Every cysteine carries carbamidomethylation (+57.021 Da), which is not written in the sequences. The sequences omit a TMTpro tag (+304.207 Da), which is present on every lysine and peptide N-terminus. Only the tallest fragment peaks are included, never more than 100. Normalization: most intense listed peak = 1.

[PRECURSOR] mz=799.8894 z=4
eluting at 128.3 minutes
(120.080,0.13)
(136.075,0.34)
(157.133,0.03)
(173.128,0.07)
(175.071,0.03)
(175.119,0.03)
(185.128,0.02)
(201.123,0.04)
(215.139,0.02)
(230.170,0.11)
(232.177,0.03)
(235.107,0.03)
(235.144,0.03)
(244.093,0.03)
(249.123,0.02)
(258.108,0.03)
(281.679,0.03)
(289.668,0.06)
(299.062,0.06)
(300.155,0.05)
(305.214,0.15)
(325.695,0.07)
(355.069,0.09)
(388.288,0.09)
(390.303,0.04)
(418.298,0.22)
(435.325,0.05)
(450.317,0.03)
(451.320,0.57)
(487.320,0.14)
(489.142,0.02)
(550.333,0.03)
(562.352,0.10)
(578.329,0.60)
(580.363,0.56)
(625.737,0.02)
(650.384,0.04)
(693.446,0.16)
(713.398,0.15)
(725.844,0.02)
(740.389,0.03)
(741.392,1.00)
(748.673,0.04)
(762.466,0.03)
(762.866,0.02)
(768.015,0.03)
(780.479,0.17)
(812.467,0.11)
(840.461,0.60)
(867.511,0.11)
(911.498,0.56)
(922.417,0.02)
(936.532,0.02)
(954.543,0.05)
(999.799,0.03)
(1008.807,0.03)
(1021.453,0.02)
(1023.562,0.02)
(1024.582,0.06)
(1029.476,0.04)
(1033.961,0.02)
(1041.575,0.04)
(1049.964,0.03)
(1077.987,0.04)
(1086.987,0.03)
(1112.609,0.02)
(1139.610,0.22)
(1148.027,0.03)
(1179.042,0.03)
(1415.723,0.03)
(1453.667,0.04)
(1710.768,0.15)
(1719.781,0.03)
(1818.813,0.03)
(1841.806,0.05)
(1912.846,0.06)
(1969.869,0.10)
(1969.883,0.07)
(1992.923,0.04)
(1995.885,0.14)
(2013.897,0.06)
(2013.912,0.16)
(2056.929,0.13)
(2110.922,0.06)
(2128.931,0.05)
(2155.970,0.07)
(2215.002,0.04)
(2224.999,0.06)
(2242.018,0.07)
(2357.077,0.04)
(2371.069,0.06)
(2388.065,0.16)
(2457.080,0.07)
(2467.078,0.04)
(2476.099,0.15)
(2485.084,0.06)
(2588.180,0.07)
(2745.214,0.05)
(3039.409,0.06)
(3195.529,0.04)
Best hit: LCYVALGFEQEM(+15.99)AT(+79.97)AASSSSLEK 98%
PTMs: oxidation on M12 and phosphorylation on T14 | Precursor error: -2.5 ppm | Intensity explained: 65% | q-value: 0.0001 | Measured neutral mass: 3195.528 Da | Stretches of unproven order: G7-T14
Identified fragments:
120.080  immonium F
136.075  immonium Y
157.133  int. AL-CO
173.128  int. SL-CO
175.071  int. SS
185.128  int. AL
201.123  int. SL
258.108  int. EQ
281.679  y2-H2O²⁺
305.214  tag ion
390.303  a1
418.298  b1
451.320  y1
550.333  a2
562.352  y2-H2O
578.329  b2
580.363  y2
693.446  y3
713.398  a3
741.392  b3
762.466  y4-H2O
780.479  y4
812.467  a4
840.461  b4
867.511  y5
911.498  b5
936.532  y6-H2O
954.543  y6
1023.562  y7-H2O
1024.582  b6
1041.575  y7
1049.964  y16-NH3²⁺
1077.987  y17-H2O²⁺
1086.987  y17²⁺
1112.609  y8
1179.042  y19²⁺
1995.885  b14-H2O
2013.897  b14
2155.970  b16
2224.999  b17-H2O
2357.077  y19

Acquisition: The material is from Mus musculus. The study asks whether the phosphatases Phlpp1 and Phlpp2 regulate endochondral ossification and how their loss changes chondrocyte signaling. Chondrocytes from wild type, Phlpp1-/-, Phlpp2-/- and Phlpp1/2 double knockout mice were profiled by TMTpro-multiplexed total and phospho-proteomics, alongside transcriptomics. Conditions of this sample: material: chondrocytes; extract: phosphopeptide enriched (Fe-NTA); fraction: 05. The proteins underwent trypsin digestion. The mass spectrometer used for acquisition was Orbitrap Fusion Lumos.